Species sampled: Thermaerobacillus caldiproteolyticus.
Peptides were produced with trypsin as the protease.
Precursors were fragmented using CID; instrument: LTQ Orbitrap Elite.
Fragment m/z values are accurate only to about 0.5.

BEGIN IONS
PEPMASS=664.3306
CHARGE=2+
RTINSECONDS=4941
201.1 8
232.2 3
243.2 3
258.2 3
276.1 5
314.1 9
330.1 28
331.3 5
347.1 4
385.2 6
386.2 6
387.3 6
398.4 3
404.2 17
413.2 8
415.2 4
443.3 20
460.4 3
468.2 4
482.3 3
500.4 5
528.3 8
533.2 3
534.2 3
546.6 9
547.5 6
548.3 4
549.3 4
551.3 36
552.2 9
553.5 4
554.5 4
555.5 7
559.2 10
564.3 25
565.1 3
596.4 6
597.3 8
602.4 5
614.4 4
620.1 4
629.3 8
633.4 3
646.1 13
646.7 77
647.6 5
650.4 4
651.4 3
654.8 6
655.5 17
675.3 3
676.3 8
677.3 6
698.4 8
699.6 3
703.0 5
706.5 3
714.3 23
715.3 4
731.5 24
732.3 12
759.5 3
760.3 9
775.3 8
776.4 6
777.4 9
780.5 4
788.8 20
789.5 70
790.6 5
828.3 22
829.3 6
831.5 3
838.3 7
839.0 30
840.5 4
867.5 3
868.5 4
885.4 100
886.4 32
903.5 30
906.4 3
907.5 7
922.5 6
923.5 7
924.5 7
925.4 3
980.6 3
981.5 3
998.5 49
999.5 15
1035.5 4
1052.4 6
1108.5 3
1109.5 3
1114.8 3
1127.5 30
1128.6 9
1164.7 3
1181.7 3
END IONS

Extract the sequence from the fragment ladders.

The precursor is at m/z 664.3306, its charge is 2+, and its neutral mass is 1326.647 Da.

y series from the C-terminal end, starting value H2O + H+ (19.018):
y2 276.1: +257.1 = possibly A + W, or C(+57.02) + P, or E + K/Q, or R + T (order not shown)
y3 404.2: +128.1 = K/Q
y4 551.3: +147.1 = F
y5 714.3: +163.0 = Y
y6 828.3: +114.0 = N
y7 885.4: +57.1 = G
y8 998.5: +113.1 = L/I
y9 1127.5: +129.0 = E
Remaining mass between the last y ion and MH+: 200.2 = possibly A + E, or L/I + S, or T + V (order not shown)

b-ion series, N-terminus onward, starting at 1.007 (a proton):
b2 201.1: +200.1 = possibly A + E, or L/I + S, or T + V (order not shown)
b3 330.1: +129.0 = E
b4 443.3: +113.2 = L/I
b6 614.4: +171.1 = possibly G + N (order not shown)
b7 777.4: +163.0 = Y
b8 924.5: +147.1 = F
b9 1052.4: +127.9 = K/Q
From the final b ion to the full peptide (MH+, water subtracted): 257.2 = possibly A + W, or C(+57.02) + P, or E + K/Q, or R + T (order not shown)

So far the sequence reads [200.1 Da]ELGNYF(K/Q)[257.1 Da], with masses in place of the unread parts. Read L as L or I.

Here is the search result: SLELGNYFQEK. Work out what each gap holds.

SL weighs 200.116, for the gap of 200.1.
EK weighs 257.138, for the gap of 257.1.
The peptide's calculated mass is 1326.646 Da.

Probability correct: 99%
Fragment annotation: 201.1 [b2+]; 276.1 [y2+]; 330.1 [b3+]; 386.2 [y3-H2O+]; 404.2 [y3+]; 443.3 [b4+]; 482.3 [b5-H2O+]; 534.2 [y4-NH3+]; 551.3 [y4+]; 552.2 [y4+ isotope]; 564.3 [y9++]; 596.4 [b6-H2O+]; 597.3 [b6-NH3+]; 614.4 [b6+]; 655.5 [p-H2O++]; 714.3 [y5+]; 715.3 [y5+ isotope]; 760.3 [b7-NH3+]; 777.4 [b7+]; 828.3 [y6+]; 829.3 [y6+ isotope]; 867.5 [y7-H2O+]; 868.5 [y7-NH3+]; 885.4 [y7+]; 886.4 [y7+ isotope]; 906.4 [b8-H2O+]; 907.5 [b8-NH3+]; 924.5 [b8+]; 925.4 [b8+ isotope]; 998.5 [y8+]; 999.5 [y8+ isotope]; 1035.5 [b9-NH3+]; 1052.4 [b9+]; 1109.5 [y9-H2O+]; 1127.5 [y9+]; 1128.6 [y9+ isotope]